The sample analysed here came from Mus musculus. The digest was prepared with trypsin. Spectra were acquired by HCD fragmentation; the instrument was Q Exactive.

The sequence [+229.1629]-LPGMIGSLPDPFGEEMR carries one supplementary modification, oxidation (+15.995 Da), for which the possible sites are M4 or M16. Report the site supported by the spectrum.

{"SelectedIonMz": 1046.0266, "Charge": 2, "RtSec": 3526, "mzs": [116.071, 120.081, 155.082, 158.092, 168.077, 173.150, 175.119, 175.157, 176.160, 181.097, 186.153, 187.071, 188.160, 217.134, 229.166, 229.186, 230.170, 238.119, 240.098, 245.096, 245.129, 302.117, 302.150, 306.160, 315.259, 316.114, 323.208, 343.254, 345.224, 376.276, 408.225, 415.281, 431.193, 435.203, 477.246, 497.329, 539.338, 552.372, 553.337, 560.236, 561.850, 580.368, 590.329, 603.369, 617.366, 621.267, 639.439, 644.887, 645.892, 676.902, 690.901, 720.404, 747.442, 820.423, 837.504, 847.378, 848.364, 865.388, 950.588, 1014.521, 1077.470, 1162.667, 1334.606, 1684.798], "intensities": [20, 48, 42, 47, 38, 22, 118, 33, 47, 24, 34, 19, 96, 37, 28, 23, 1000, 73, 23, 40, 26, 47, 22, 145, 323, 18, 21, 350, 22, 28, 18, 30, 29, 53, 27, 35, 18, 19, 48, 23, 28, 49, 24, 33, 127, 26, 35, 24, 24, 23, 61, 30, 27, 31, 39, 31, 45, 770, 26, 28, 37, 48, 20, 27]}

What is seen for y2 at 306.160, y3 at 435.203 and y7 at 865.388 fits M4 and does not fit M16. The peptide is [+229.1629]-LPGM[+15.9949]IGSLPDPFGEEMR; the site is M4.

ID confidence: confident
Annotation: 230.170 tag ion, 865.388 y7, 343.254 b1, 315.259 a1, 306.160 y2, 175.119 y1, 435.203 y3, 580.368 b4-CH4SO, 120.081 imm F, 1162.667 b10-CH4SO, 302.117 int PGM[+15.9949], 158.092 y1-NH3, 848.364 y7-NH3, 155.082 int PG, 837.504 b7-CH4SO, 217.134 int PF-CO, 1077.470 y9, 497.329 b3, 847.378 y7-H2O, 431.193 int PFGE, 1684.798 y16-CH4SO, 950.588 b8-CH4SO, 245.129 int PF, 621.267 y5, 560.236 int PFGEE, 302.150 int PFG, 1334.606 y12, 187.071 int GE, 316.114 int GEE